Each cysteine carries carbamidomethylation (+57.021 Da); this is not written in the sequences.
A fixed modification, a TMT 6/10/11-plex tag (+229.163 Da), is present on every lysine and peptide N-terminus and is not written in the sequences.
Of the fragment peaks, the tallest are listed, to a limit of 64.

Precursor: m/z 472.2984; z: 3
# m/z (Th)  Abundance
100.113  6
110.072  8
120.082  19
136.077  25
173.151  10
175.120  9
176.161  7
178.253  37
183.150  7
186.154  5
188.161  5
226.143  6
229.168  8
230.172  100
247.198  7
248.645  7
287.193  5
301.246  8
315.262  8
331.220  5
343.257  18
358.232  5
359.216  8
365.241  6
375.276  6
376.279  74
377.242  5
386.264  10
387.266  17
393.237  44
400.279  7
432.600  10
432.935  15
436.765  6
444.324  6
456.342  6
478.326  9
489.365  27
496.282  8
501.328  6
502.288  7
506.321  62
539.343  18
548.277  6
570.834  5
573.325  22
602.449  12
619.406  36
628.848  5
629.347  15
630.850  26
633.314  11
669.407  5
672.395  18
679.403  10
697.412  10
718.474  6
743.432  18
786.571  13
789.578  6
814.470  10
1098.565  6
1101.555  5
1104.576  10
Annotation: immonium Y 136.077, cleaved tag 230.172, a_1 365.241, y_1 376.279, b_1 393.237, a_2 478.326, b_2 506.321, y_2 539.343, b_3 619.406, y_4-H2O 679.403, y_4 697.412, b_4 718.474
Best hit: YIIVGTYK 98%
Molecular formula: C63[13C]8H113N11[15N]2O16
Monoisotopic mass: 1413.8637 Da
Share of listed intensity explained: 43%
Cleavages seen: 6 of 7
Precursor neutral mass: 1413.873 Da

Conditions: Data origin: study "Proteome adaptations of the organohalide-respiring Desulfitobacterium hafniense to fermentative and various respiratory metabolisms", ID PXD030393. Material from Desulfitobacterium hafniense DCB-2 was analysed. Experimental condition: strain: DCB-2; material: cells; extract: OFF-Gel peptide fraction; fraction: 12. Cleaved with trypsin. Instrument = Orbitrap Fusion Lumos; fragmentation = HCD.